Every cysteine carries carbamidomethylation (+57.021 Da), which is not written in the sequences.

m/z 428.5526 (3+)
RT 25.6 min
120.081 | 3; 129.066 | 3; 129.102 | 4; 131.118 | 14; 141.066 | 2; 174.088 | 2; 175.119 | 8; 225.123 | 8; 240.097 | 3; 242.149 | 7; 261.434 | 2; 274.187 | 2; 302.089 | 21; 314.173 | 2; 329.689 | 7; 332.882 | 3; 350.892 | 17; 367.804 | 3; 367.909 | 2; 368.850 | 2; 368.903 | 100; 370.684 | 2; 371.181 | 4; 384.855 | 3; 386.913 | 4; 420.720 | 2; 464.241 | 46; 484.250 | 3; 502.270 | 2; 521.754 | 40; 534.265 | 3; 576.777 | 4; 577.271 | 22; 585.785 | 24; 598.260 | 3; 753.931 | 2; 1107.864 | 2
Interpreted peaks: y1+ = 175.119; y2+ = 274.187; y5+ = 502.270; y6++ = 329.689; y9++ = 464.241; y10++ = 521.754; y11++ = 585.785; b2+ = 242.149; y11-H2O++ = 576.777; y11-NH3++ = 577.271; b2-NH3+ = 225.123
Best candidate: LQDGPDRGGNVR
Assignment confidence: 0.99
PTMs: none | Precursor error: -1.4 ppm | Intensity explained: 45% | Bond coverage: 7 of 11 | Stretches of unproven order: G4-D6, G8-N10

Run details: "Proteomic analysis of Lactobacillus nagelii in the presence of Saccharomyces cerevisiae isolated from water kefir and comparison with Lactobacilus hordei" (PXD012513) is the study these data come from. Experimental condition: organism: Liquorilactobacillus hordei; strain: TMW 1.1822; material: whole culture cells; treatment: none (single culture); time: 10 hour; medium: water kefir medium. Proteins were subjected to digestion with trypsin. The spectra come from Q Exactive HF, and fragmentation was by HCD.